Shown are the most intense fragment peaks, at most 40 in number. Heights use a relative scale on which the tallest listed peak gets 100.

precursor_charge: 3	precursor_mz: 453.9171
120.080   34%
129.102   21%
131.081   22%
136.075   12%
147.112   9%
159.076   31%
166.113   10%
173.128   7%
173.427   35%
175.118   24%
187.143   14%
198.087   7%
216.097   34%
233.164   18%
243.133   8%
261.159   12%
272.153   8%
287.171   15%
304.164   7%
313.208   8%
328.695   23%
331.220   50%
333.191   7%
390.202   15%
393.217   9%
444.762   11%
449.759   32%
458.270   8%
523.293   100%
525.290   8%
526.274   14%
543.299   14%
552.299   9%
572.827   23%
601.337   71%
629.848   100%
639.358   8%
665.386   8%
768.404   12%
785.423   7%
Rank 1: TGGVFIEIPDRR
Probability: 99%
Mods: none; Calculated mass: 1358.7306 Da; Mass error: -0.9 ppm; Explained intensity: 82%; Backbone bonds with an ion: 10 of 11; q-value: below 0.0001; Taxon: Enterocloster citroniae; Neutral mass: 1358.729 Da; Order not shown by the fragments: P9-D10
Identified fragments:
120.080   34% Imm-F
129.102   21% unknown
131.081   22% a2
136.075   12% unknown
147.112   9% unknown
159.076   31% b2
166.113   10% y2^2+
173.128   7% unknown
173.427   35% unknown
175.118   24% y1
187.143   14% unknown
198.087   7% b3-H2O
216.097   34% b3
233.164   18% int. FI-CO
243.133   8% int. IE
261.159   12% int. FI
272.153   8% y4^2+
287.171   15% unknown
304.164   7% int. GVF
313.208   8% y2-H2O
328.695   23% y5^2+
331.220   50% y2
333.191   7% unknown
390.202   15% int. FIE
393.217   9% y6^2+
444.762   11% unknown
449.759   32% y7^2+
458.270   8% unknown
523.293   100% y8^2+
525.290   8% y4-H2O
526.274   14% y4-NH3
543.299   14% y4
552.299   9% unknown
572.827   23% y9^2+
601.337   71% y10^2+
629.848   100% y11^2+
639.358   8% y5-NH3
665.386   8% unknown
768.404   12% y6-NH3
785.423   7% y6

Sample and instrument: Sample conditions: material: cell lysate; treatment: vehicle (DMSO); time: 4 h. The protease used was trypsin. Instrument of acquisition: Orbitrap Fusion.